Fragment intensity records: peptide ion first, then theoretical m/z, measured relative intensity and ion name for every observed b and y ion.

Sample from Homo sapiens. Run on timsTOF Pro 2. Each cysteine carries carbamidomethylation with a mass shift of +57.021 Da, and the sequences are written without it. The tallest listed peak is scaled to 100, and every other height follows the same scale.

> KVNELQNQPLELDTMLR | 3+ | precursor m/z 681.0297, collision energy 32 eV
374.705 (7) = y6^2 | 413.725 (67) = b7^2 | 419.243 (64) = y3 | 439.226 (74) = y7^2 | 471.256 (39) = b4 | 477.754 (83) = b8^2 | 520.291 (61) = y4 | 526.280 (87) = b9^2 |
544.294 (82) = y9^2 | 584.340 (67) = b5 | 635.318 (74) = y5 | 647.344 (76) = b11^2 | 712.399 (46) = b6 | 748.402 (41) = y6 | 826.442 (81) = b7 | 877.443 (100) = b15^2 |
877.445 (80) = y7 | 954.500 (30) = b8 | 990.529 (57) = y8 | 1087.582 (63) = y9 | 1164.637 (22) = b10 | 1215.640 (42) = y10

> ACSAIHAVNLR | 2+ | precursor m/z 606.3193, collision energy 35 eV
288.203 (26) = y2 | 319.107 (23) = b3 | 390.144 (28) = b4 | 402.246 (23) = y3 | 501.314 (30) = y4 | 503.228 (23) = b5 | 572.352 (93) = y5 | 640.287 (12) = b6 |
709.410 (100) = y6 | 711.324 (12) = b7 | 810.393 (11) = b8 | 822.494 (19) = y7 | 893.532 (20) = y8 | 924.436 (15) = b9 | 980.564 (26) = y9 | 1140.594 (11) = y10

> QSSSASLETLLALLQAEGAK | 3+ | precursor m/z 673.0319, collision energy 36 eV
275.171 (19) = y3 | 390.162 (4) = b4 | 404.214 (20) = y4 | 461.199 (32) = b5 | 475.251 (23) = y5 | 507.303 (29) = y10^2 | 548.231 (34) = b6 | 603.310 (100) = y6 |
661.315 (33) = b7 | 716.394 (50) = y7 | 790.358 (3) = b8 | 829.478 (75) = y8 | 891.405 (26) = b9 | 900.515 (34) = y9 | 901.499 (37) = y18^2 | 1004.490 (20) = b10 |
1013.599 (51) = y10 | 1188.611 (24) = b12 | 1227.731 (8) = y12

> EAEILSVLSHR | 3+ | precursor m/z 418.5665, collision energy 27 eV
349.701 (100) = y6^2 | 399.210 (74) = y3 | 443.214 (50) = b4 | 512.294 (60) = y4 | 611.362 (45) = y5 | 698.394 (34) = y6 | 811.478 (36) = y7 | 924.562 (29) = y8

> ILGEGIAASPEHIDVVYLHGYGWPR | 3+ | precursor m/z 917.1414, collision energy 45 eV
284.197 (58) = b3 | 413.239 (33) = b4 | 458.251 (36) = y3 | 470.261 (45) = b5 | 493.254 (45) = y8^2 | 515.273 (31) = y4 | 583.345 (100) = b6 | 654.382 (47) = b7 |
673.854 (38) = y11^2 | 678.336 (22) = y5 | 725.419 (24) = b8 | 735.357 (40) = y6 | 751.896 (24) = b15^2 | 787.909 (40) = y13^2 | 801.430 (15) = b16^2 | 812.451 (30) = b9 |
856.439 (26) = y14^2 | 872.416 (21) = y7 | 882.962 (18) = b17^2 | 920.960 (27) = y15^2 | 939.504 (43) = b18^2 | 969.487 (64) = y16^2 | 985.500 (17) = y8 | 1013.003 (85) = y17^2 |
1048.521 (35) = y18^2 | 1084.040 (96) = y19^2 | 1140.582 (36) = y20^2 | 1148.564 (17) = y9 | 1169.092 (28) = y21^2 | 1175.605 (18) = b12 | 1233.614 (23) = y22^2 | 1247.632 (32) = y10 |
1262.124 (46) = y23^2 | 1318.666 (24) = y24^2 | 1346.700 (12) = y11 | 1403.717 (28) = b14 | 1461.727 (8) = y12 | 1502.785 (17) = b15 | 1601.853 (16) = b16

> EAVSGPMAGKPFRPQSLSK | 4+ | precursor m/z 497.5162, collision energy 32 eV
347.229 (61) = y3 | 387.187 (48) = b4 | 530.301 (100) = y9^2 | 658.378 (52) = y12^2 | 659.372 (66) = y6 | 713.369 (55) = b14^2 | 723.898 (54) = y13^2 | 772.424 (50) = y14^2 |
777.398 (69) = b15^2 | 800.935 (58) = y15^2 | 1059.595 (38) = y9

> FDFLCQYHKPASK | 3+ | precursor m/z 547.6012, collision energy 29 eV
305.182 (70) = y3 | 402.235 (38) = y4 | 410.171 (62) = b3 | 479.759 (59) = y8^2 | 523.255 (51) = b4 | 530.330 (47) = y5 | 559.774 (49) = y9^2 | 616.316 (64) = y10^2 |
667.389 (12) = y6 | 689.850 (52) = y11^2 | 747.364 (100) = y12^2 | 747.845 (69) = b12^2 | 830.452 (55) = y7 | 958.510 (31) = y8 | 1118.541 (43) = y9

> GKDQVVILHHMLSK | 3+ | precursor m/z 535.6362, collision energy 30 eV
234.145 (57) = y2 | 370.719 (100) = b7^2 | 376.697 (41) = y6^2 | 429.209 (28) = b4 | 433.239 (62) = y7^2 | 478.269 (22) = y4 | 489.781 (32) = y8^2 | 528.278 (45) = b5 |
539.315 (63) = y9^2 | 615.328 (9) = y5 | 627.346 (31) = b6 | 652.879 (42) = y11^2 | 710.392 (31) = y12^2 | 740.430 (31) = b7 | 752.387 (32) = y6 | 853.514 (21) = b8 |
865.471 (22) = y7 | 978.555 (8) = y8 | 990.573 (33) = b9 | 1077.624 (40) = y9 | 1176.692 (29) = y10

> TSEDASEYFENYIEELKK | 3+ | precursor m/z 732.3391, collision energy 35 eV
318.130 (59) = b3 | 388.292 (31) = y3 | 433.157 (56) = b4 | 504.194 (49) = b5 | 517.334 (21) = y4 | 518.787 (40) = y8^2 | 646.377 (100) = y5 | 656.843 (25) = y10^2 |
720.268 (29) = b7 | 738.374 (38) = y11^2 | 759.461 (30) = y6 | 846.412 (34) = y13^2 | 881.930 (32) = y14^2 | 883.332 (32) = b8 | 922.524 (23) = y7 | 939.444 (54) = y15^2 |
1003.965 (37) = y16^2 | 1024.952 (4) = b17^2 | 1036.567 (78) = y8 | 1047.481 (26) = y17^2 | 1165.610 (4) = y9 | 1436.549 (30) = b12